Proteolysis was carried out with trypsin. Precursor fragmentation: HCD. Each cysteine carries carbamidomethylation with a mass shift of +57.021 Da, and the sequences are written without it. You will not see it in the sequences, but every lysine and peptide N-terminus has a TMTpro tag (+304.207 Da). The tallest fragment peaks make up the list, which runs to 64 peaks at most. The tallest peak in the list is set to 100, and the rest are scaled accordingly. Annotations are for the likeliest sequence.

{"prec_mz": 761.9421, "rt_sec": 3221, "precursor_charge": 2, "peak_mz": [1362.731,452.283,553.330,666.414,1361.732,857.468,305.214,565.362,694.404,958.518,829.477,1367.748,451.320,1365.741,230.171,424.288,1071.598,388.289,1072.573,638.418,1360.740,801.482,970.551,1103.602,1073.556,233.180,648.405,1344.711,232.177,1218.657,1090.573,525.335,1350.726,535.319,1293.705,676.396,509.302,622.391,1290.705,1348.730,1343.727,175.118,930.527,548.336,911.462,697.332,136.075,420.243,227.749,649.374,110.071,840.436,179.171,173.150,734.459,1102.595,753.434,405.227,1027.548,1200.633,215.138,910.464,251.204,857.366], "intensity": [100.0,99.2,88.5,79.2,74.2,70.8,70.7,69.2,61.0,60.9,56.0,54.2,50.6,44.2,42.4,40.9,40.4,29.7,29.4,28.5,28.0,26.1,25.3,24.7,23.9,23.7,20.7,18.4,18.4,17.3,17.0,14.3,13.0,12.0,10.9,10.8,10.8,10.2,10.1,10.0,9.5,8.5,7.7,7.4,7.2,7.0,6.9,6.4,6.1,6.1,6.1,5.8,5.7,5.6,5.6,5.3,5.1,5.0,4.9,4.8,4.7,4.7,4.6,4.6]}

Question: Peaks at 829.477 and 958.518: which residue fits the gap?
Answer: The separation is 129.041, consistent with glutamate (E) at residue mass 129.043.

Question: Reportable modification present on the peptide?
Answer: No, there is none to report.

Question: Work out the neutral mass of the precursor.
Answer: 1521.870 Da [(m/z − 1.00728) × 2].

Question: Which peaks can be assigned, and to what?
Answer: 451.320 is y1; 565.362 is y2; 694.404 is y3; 857.468 is y4; 970.551 is y5; 1071.598 is y6; 452.283 is b1; 553.330 is b2; 666.414 is b3; 829.477 is b4; 958.518 is b5; 548.336 is y2-NH3; 676.396 is y3-H2O; 840.436 is y4-NH3; 535.319 is b2-H2O; 648.405 is b3-H2O; 424.288 is a1; 525.335 is a2; 638.418 is a3; 801.482 is a4; 930.527 is a5; 753.434 is parent-NH3^2; 215.138 is internal TL; 136.075 is Imm-Y; 305.214 is whole tag

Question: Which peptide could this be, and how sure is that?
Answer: {"FTLYENK": "99%"}

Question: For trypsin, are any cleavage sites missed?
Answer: No, none.

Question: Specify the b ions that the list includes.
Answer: b1, b2, b3, b4 and b5.

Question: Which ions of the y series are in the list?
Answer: y1, y2, y3, y4, y5 and y6.

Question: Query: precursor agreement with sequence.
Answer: Theoretical m/z 761.9417; mass error +0.5 ppm.